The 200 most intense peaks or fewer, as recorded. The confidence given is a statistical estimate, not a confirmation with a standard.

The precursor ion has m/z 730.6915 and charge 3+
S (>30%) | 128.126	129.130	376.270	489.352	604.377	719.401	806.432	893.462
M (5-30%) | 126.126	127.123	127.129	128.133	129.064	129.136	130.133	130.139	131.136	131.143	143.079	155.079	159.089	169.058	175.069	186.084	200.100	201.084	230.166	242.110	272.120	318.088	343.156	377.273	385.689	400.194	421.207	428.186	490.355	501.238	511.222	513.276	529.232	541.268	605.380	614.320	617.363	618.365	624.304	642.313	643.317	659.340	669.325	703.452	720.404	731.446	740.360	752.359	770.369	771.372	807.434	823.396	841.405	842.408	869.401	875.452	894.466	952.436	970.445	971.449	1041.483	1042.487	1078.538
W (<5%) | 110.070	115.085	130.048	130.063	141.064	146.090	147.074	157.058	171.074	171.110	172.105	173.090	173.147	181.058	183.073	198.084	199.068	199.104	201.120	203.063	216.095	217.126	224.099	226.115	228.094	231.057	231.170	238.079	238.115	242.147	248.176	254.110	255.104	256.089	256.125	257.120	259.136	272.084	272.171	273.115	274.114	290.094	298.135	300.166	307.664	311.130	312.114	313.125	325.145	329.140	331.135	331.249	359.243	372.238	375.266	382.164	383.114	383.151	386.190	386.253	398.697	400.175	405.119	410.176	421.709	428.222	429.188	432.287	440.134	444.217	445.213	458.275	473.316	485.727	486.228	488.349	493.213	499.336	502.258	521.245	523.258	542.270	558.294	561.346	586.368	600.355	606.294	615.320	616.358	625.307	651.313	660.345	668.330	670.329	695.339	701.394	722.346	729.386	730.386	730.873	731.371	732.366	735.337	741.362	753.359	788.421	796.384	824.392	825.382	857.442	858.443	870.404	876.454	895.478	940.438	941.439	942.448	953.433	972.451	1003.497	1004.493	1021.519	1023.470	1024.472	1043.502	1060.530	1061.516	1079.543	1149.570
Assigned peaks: 376.270 -> y1 +K(tmt), 489.352 -> y2 +I, 604.377 -> y3 +D, 719.401 -> y4 +D, 806.432 -> y5 +S, 893.462 -> y6 +S, 1021.519 -> y7 +Q, 1078.538 -> y8 +G, 1149.570 -> y9 +A, 199.104 -> b2 +TP, 256.125 -> b3 +G, 343.156 -> b4 +S, 529.232 -> b5 +W, 642.313 -> b6 +L, 770.369 -> b7 +Q, 841.405 -> b8 +A, 970.445 -> b9 +E, 1041.483 -> b10 +A, 359.243 -> y1-NH3, 586.368 -> y3-H2O, 701.394 -> y4-H2O, 788.421 -> y5-H2O, 875.452 -> y6-H2O, 1004.493 -> y7-NH3, 502.258 -> y7-H2O++, 1060.530 -> y8-H2O, 1061.516 -> y8-NH3, 238.115 -> b3-H2O, 325.145 -> b4-H2O, 511.222 -> b5-H2O, 624.304 -> b6-H2O, 752.359 -> b7-H2O, 823.396 -> b8-H2O, 952.436 -> b9-H2O, 1023.470 -> b10-H2O, 171.110 -> a2, 501.238 -> a5, 614.320 -> a6, 942.448 -> a9, 115.085 -> int(AA-CO), 129.064 -> int(AG), 143.079 -> int(AA), 147.074 -> int(SS-CO), 155.079 -> int(PG), 157.058 -> int(SS-H2O), 172.105 -> int(QA-CO), 173.090 -> int(AE-CO), 175.069 -> int(SS), 183.073 -> int(AE-H2O), 186.084 -> int(GQ), 198.084 -> int(QS-H2O), 200.100 -> int(QA), 201.084 -> int(AE), 203.063 -> int(SD), 216.095 -> int(QS), 224.099 -> int(PGS-H2O), 231.057 -> int(DD), 242.110 -> int(PGS), 242.147 -> int(LQ), 254.110 -> int(AEA-H2O), 255.104 -> int(GQS-H2O), 257.120 -> int(AGQ), 272.084 -> int(SSD-H2O), 272.120 -> int(AEA), 272.171 -> int(WL-CO), 273.115 -> int(GQS), 274.114 -> int(SW), 290.094 -> int(SSD), 300.166 -> int(WL), 311.130 -> int(QAE-H2O), 313.125 -> int(GSW-H2O), 318.088 -> int(SDD), 329.140 -> int(QAE), 331.135 -> int(GSW), 400.175 -> int(QAEA), 405.119 -> int(SSDD), 428.186 -> int(PGSW), 428.222 -> int(WLQ), 444.217 -> int(GSWL), 541.268 -> int(PGSWL), 669.325 -> int(PGSWLQ), 159.089 -> Imm-W, 230.166 -> tag ion, 126.126 -> reporter ion, 127.123 -> reporter ion, 127.129 -> reporter ion, 128.126 -> reporter ion, 128.133 -> reporter ion, 129.130 -> reporter ion, 129.136 -> reporter ion, 130.133 -> reporter ion, 130.139 -> reporter ion, 131.136 -> reporter ion, 131.143 -> reporter ion, 231.170 -> tag ion 13C, 377.273 -> y1 13C, 429.188 -> int(PGSW) 13C, 490.355 -> y2 13C, 542.270 -> int(PGSWL) 13C, 605.380 -> y3 13C, 615.320 -> a6 13C, 625.307 -> b6-H2O 13C, 643.317 -> b6 13C, 670.329 -> int(PGSWLQ) 13C, 720.404 -> y4 13C, 753.359 -> b7-H2O 13C, 771.372 -> b7 13C, 807.434 -> y5 13C, 842.408 -> b8 13C, 876.454 -> y6-H2O 13C, 894.466 -> y6 13C, 953.433 -> b9-H2O 13C, 971.449 -> b9 13C, 972.451 -> b9 13C2, 1024.472 -> b10-H2O 13C, 1042.487 -> b10 13C, 1079.543 -> y8 13C
Top candidate: TPGSWLQAEAAGQSSDDIK(tmt) (prob. 99%)
Modifications: a TMT 6/10/11-plex tag on K19
Molecular formula: C91[13C]4H149N24[15N]O34
Matched intensity: 81%
Source protein: WAS/WASL-interacting protein family member 3 (Wipf3, P0C7L0)
Location: 453-471
Protein's organism: Mus musculus
Measured neutral mass: 2189.053 Da
Order taken from the database: T1-P2

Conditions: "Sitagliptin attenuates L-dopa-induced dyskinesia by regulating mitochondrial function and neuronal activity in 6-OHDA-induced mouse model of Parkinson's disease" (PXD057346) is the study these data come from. Organism(s): Mus musculus. Experimental condition: run type: fraction series; material: striatum; mixed conditions: vehicle + L-dopa and sitagliptin + L-dopa; fraction: fraction 01. Digestion enzyme: trypsin. How were the spectra acquired? On Orbitrap Exploris 240, using HCD.